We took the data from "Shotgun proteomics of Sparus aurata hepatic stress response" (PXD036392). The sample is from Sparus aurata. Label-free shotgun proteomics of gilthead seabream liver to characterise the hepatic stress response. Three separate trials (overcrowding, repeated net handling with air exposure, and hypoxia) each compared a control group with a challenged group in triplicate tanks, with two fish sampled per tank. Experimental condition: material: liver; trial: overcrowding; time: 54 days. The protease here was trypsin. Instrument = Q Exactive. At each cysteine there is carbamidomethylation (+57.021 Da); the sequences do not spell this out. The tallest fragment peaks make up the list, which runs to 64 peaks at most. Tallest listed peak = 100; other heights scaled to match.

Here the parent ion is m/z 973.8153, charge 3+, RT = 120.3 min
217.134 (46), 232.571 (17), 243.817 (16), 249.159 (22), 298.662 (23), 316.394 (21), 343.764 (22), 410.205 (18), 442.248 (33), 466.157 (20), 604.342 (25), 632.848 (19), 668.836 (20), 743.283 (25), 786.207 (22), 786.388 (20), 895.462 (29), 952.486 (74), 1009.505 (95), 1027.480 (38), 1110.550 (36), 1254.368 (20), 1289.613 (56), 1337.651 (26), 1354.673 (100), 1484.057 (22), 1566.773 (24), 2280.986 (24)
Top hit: YIPGSGPNPSGPVGVADPFTGGGAYSSAALR - 0.90
Modified residues: none | Monoisotopic mass: 2918.4199 Da | Mass error: +1.4 ppm | Cleavages seen: 8 of 30 | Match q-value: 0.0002 | Source protein: Phospholipase A2-activating protein (PLAA, A0A671YXC1) | Protein's organism: Sparus aurata | Observed mass: 2918.424 Da | Order not shown by the fragments: Y1-N8, P9-G11, P12-D17, P18-F19, G23-Y25, S26-R31
Annotated peaks: a(2) at 249.159, y(6) at 604.342, y(14)-H2O 2+ at 668.836, b(8) at 786.388, y(9) at 895.462, y(10) at 952.486, y(11) at 1009.505, b(11) at 1027.480, y(12) at 1110.550, y(14)-NH3 at 1337.651, y(14) at 1354.673